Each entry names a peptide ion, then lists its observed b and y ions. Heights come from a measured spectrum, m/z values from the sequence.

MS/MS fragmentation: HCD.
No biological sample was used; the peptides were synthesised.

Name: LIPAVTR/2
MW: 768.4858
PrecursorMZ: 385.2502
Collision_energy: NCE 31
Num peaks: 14
175.119 39 y1
223.640 1 y4++
227.175 4 b2
272.166 3 y5++
276.167 10 y2
324.228 16 b3
328.708 1 y6++
375.235 27 y3
395.265 6 b4
446.272 100 y4
494.334 1 b5
543.325 2 y5
595.381 1 b6
656.409 1 y6

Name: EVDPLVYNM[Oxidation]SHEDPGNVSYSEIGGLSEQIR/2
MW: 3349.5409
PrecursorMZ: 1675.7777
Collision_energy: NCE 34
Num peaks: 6
175.119 32 y1
859.463 58 y8
972.547 33 y9
1188.622 49 y11
1438.717 49 y13
1805.903 100 y17

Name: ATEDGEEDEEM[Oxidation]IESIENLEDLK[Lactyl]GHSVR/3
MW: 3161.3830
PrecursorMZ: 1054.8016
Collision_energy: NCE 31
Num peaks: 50
173.092 87 b2
175.119 46 y1
249.643 3 y4++
274.187 19 y2
278.154 4 y5++
302.135 12 b3
361.219 36 y3
378.212 3 y6++
417.162 26 b4
434.754 24 y7++
474.183 10 b5
492.267 46 y8++
498.278 30 y4
555.300 100 y5
556.788 12 y9++
603.226 20 b6
613.330 44 y10++
670.352 27 y11++
732.268 11 b7
734.873 26 y12++
755.416 29 y6
791.415 15 y13++
834.931 39 y14++
847.295 10 b8
868.500 42 y7
899.453 71 y15++
955.995 25 y16++
976.338 3 b9
983.527 31 y8
1029.512 55 y17++
1094.034 48 y18++
1105.380 6 b10
1112.569 39 y9
1158.555 32 y19++
1216.068 80 y20++
1225.654 12 y10
1280.590 99 y21++
1339.696 38 y11
1345.111 22 y22++
1365.500 9 b12
1373.622 36 y23++
1401.593 5 b24++
1431.135 33 y24++
1468.739 55 y12
1494.542 6 b13
1495.656 2 y25++
1581.823 8 y13
1668.855 11 y14
1694.659 2 b15
1797.898 10 y15

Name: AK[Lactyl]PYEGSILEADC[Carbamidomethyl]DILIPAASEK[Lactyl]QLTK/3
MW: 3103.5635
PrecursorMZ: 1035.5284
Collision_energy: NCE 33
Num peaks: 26
147.113 5 y1
248.160 3 y2
272.160 14 b2
361.245 2 y3
489.303 5 y4
532.277 2 b4
572.814 16 y10++
580.795 1 b10++
629.356 1 y11++
661.319 3 b5
689.419 8 y5
718.341 4 b6
805.373 3 b7
818.462 4 y6
905.494 10 y7
918.457 9 b8
976.531 14 y8
1031.541 8 b9
1047.568 8 y9
1144.621 100 y10
1160.583 6 b10
1231.620 3 b11
1257.705 9 y11
1346.647 3 b12
1370.789 5 y12
1417.212 1 y25++

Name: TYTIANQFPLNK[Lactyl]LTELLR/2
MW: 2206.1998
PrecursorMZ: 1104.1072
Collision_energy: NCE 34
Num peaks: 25
175.119 9 y1
265.118 19 b2
288.203 4 y2
366.166 17 b3
401.287 6 y3
479.250 2 b4
530.330 3 y4
550.287 2 b5
631.377 9 y5
634.882 3 y10++
664.330 2 b6
708.417 1 y11++
744.461 8 y6
792.389 3 b7
939.457 1 b8
944.578 6 y7
1058.620 7 y8
1171.704 4 y9
1268.757 100 y10
1415.826 35 y11
1543.884 10 y12
1657.927 13 y13
1728.964 13 y14
1842.048 2 y15
1943.096 1 y16

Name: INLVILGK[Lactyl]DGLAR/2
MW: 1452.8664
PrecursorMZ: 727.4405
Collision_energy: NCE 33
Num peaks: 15
175.119 37 y1
228.134 90 b2
246.156 9 y2
341.218 70 b3
359.240 4 y3
416.262 37 y4
440.287 33 b4
531.289 11 y5
553.371 5 b5
731.405 11 y6
788.426 86 y7
901.510 79 y8
1014.594 100 y9
1113.663 47 y10
1226.747 18 y11

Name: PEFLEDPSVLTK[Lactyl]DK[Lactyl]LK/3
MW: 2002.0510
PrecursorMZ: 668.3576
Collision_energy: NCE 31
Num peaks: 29
147.113 28 y1
227.103 33 b2
260.197 9 y2
374.171 31 b3
388.232 7 y5++
438.755 21 y6++
460.313 19 y3
487.255 21 b4
495.298 10 y7++
575.340 36 y4
616.298 28 b5
636.874 3 y10++
731.325 90 b6
772.380 1 b13++
775.456 41 y5
828.377 1 b7
876.504 100 y6
888.985 1 y14++
915.409 26 b8
989.588 61 y7
1014.478 17 b9
1088.656 8 y8
1127.562 3 b10
1175.688 5 y9
1228.610 1 b11
1387.768 1 y11
1428.726 1 b12
1516.810 1 y12
1543.753 1 b13

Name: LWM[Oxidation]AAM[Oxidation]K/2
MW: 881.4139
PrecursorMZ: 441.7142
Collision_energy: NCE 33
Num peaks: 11
147.113 19 y1
294.148 45 y2
300.171 36 b2
365.185 32 y3
385.172 14 y6++
436.222 54 y4
447.206 6 b3
518.243 3 b4
583.258 100 y5
589.280 2 b5
769.337 27 y6

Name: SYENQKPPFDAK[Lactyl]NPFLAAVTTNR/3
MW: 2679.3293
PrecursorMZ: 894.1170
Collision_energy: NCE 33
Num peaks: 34
175.119 13 y1
246.132 2 y4++
251.103 15 b2
289.162 3 y2
380.145 7 b3
390.210 5 y3
472.727 2 b8++
491.257 22 y4
494.188 5 b4
545.306 12 y10++
590.326 22 y5
603.775 2 b10++
622.247 13 b5
661.363 43 y6
732.400 74 y7
739.352 2 b12++
750.342 4 b6
795.418 2 y14++
796.373 2 b13++
845.484 55 y8
847.394 4 b7
966.005 16 y17++
992.552 23 y9
1089.605 100 y10
1091.516 2 b9
1151.103 2 y20++
1203.648 30 y11
1206.543 7 b10
1215.624 5 y21++
1277.580 12 b11
1403.764 3 y12
1474.801 5 y13
1477.696 6 b12
1591.739 7 b13

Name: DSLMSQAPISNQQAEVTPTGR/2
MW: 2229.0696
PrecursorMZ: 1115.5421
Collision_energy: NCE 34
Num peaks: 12
175.119 45 y1
232.140 7 y2
316.150 25 b3
430.241 48 y4
531.289 24 y5
630.357 12 y6
733.319 12 b7
759.400 14 y7
830.437 10 y8
1287.629 31 y12
1497.766 100 y14
1568.803 21 y15

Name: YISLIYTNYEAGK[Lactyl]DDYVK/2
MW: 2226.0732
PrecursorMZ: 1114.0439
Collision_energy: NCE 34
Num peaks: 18
147.113 14 y1
246.181 9 y2
277.155 100 b2
364.187 79 b3
409.245 22 y3
477.271 35 b4
524.271 27 y4
590.355 5 b5
639.298 26 y5
839.415 16 y6
896.436 51 y7
967.473 57 y8
1096.516 35 y9
1259.579 27 y10
1373.622 24 y11
1474.670 39 y12
1637.733 51 y13
1750.817 14 y14

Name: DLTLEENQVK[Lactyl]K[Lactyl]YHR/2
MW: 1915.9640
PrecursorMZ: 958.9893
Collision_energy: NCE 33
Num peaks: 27
175.119 59 y1
229.118 68 b2
312.178 49 y2
330.166 86 b3
443.250 9 b4
475.241 63 y3
551.804 3 y7++
572.293 10 b5
608.825 7 y8++
673.347 8 y9++
675.357 62 y4
701.335 4 b6
737.868 11 y10++
794.410 13 y11++
815.378 6 b7
844.934 7 y12++
875.473 100 y5
943.437 12 b8
974.542 60 y6
1042.505 4 b9
1102.600 36 y7
1216.643 71 y8
1345.686 76 y9
1442.737 4 b11
1474.729 72 y10
1587.812 22 y11
1688.860 5 y12

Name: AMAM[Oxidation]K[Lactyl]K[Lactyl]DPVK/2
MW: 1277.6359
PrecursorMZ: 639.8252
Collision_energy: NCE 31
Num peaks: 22
147.113 57 y1
203.085 77 b2
246.181 10 y2
274.122 37 b3
311.140 2 b5++
343.234 100 y3
421.157 12 b4
429.750 4 y6++
458.261 50 y4
468.712 4 b7++
503.268 27 y7++
517.238 2 b8++
538.786 42 y8++
604.307 23 y9++
621.273 12 b5
658.377 70 y5
821.390 3 b6
858.493 77 y6
936.417 9 b7
1005.529 20 y7
1076.566 56 y8
1132.538 4 b9

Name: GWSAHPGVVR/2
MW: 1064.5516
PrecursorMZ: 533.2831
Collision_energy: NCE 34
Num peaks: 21
175.119 17 y1
244.108 18 b2
264.169 2 y5++
274.187 2 y2
331.140 7 b3
332.698 13 y6++
368.217 2 y7++
373.256 1 y3
402.177 1 b4
411.733 10 y8++
430.277 5 y4
504.772 2 y9++
527.330 100 y5
539.236 11 b5
636.289 1 b6
664.389 25 y6
693.310 1 b7
735.426 14 y7
792.379 1 b8
822.458 41 y8
891.447 2 b9